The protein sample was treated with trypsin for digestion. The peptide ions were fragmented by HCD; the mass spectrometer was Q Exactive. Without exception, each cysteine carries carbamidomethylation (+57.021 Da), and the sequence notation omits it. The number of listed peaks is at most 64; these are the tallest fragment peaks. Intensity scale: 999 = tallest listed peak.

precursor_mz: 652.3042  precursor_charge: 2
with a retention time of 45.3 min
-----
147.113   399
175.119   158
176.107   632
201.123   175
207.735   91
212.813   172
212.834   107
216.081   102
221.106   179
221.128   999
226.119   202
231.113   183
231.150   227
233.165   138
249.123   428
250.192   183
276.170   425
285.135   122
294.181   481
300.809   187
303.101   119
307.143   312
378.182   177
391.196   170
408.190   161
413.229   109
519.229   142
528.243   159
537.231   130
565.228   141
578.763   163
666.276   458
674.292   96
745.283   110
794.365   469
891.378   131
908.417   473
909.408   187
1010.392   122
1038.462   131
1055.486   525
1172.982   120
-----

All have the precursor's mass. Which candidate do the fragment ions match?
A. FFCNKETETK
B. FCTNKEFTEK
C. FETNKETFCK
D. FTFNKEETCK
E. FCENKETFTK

The peptide is FTFNKEETCK (D). Matched b and y ions by option: 2 for A, 2 for B, 3 for C, 11 for D and 2 for E.

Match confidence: 99%
Peak identities:
221.13 a2
1055.49 y8
908.42 y7
794.37 y6
666.28 y5
249.12 b2
147.11 y1
307.14 y2
231.11 b2-H2O
378.18 b3-H2O
578.76 y9++
408.19 y3
528.24 y8++
519.23 y4-H2O
891.38 y7-NH3
1038.46 y8-NH3
537.23 y4